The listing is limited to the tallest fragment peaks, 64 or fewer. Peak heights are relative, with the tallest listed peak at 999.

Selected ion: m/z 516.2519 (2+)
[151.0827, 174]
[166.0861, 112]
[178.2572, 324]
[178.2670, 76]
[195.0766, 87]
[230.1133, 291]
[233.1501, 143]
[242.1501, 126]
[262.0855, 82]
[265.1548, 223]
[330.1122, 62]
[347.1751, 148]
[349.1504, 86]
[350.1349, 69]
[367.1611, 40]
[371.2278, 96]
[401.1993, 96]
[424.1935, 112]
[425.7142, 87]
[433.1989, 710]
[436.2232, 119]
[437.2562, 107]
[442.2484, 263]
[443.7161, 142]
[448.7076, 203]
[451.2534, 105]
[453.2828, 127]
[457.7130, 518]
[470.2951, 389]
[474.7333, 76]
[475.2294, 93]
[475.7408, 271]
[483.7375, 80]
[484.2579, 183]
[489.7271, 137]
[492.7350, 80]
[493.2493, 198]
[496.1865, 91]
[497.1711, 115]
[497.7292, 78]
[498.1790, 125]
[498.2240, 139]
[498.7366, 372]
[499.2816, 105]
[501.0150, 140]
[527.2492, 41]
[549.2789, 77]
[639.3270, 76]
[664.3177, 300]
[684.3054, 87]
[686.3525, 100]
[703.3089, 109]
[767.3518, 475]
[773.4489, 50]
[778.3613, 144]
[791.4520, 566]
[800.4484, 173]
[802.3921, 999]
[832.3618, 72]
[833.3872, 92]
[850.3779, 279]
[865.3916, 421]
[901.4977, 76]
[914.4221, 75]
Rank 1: TQYRAM(+15.99)FV
Reliability: almost certain, 99%
Other candidates: none in contention
Molecular formula: C46H70N12O13S
Calculated monoisotopic mass: 1030.4906 Da
Error: -1.3 ppm
Species: Homo sapiens
Fragment matches: {"230.1133": "b2", "265.1548": "y2", "448.7076": "b7-H2O²⁺", "457.7130": "b7²⁺", "549.2789": "b4", "639.3270": "y5", "767.3518": "b6", "802.3921": "y6", "914.4221": "b7"}

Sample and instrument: The sample comes from Homo sapiens. Experimental condition: material: brain tumor tissue; clinical group: medulloblastoma; extract: HLA class I immunoprecipitation (W6/32). The spectra come from peptides that were not subjected to protease digestion. Acquisition details: instrument Orbitrap Fusion Lumos, fragmentation CID.